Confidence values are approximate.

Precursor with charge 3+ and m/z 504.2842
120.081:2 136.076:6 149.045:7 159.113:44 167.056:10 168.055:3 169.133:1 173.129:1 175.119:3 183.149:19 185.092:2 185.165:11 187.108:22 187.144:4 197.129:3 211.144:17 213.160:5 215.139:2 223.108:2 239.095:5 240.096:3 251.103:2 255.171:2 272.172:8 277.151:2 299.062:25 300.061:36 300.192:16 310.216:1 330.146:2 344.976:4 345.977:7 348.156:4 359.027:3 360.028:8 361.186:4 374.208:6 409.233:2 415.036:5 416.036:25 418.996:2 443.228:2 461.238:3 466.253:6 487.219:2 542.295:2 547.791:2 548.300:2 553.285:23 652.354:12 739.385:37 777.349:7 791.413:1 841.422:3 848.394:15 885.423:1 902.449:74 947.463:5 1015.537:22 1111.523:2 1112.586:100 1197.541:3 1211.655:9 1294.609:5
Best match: SVIVPLYSVSGHPR
Confidence: 0.99
Error: +0.3 ppm; Matched intensity: 67%; Backbone bonds with an ion: 12 of 13; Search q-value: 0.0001; Protein match: DDB1- and CUL4-associated factor 8 (LOC113497722, A0A7E5VYM7); Location: 416-429; Taxon: Trichoplusia ni
Assigned peaks: y1 at 175.119 | y2 at 272.172 | y3 at 409.233 | y4 at 466.253 | y5 at 553.285 | y6 at 652.354 | y7 at 739.385 | y8 at 902.449 | y9 at 1015.537 | y10 at 1112.586 | y11 at 1211.655 | b2 at 187.108 | b3 at 300.192 | y8-NH3 at 885.423 | y10-H2O++ at 547.791 | a2 at 159.113 | VP-CO internal at 169.133 | PL-CO internal at 183.149 | VI-CO internal at 185.165 | VP internal at 197.129 | PL internal at 211.144 | VI internal at 213.160 | YS-CO internal at 223.108 | YS internal at 251.103 | PLY internal at 374.208 | PLYS internal at 461.238 | imm. Y at 136.076

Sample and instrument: Species in the dataset: Spodoptera frugiperda and Trichoplusia ni. Conditions of this sample: strain: High Five; material: cells; extract: tryptic peptides, high pH reversed-phase prefractionated; method: MaxQuant Andromeda peak list, HCD FTMS. Digestion of the proteins employed trypsin. Processing: isotope clusters collapsed and converted to charge 1; other peaks left as measured.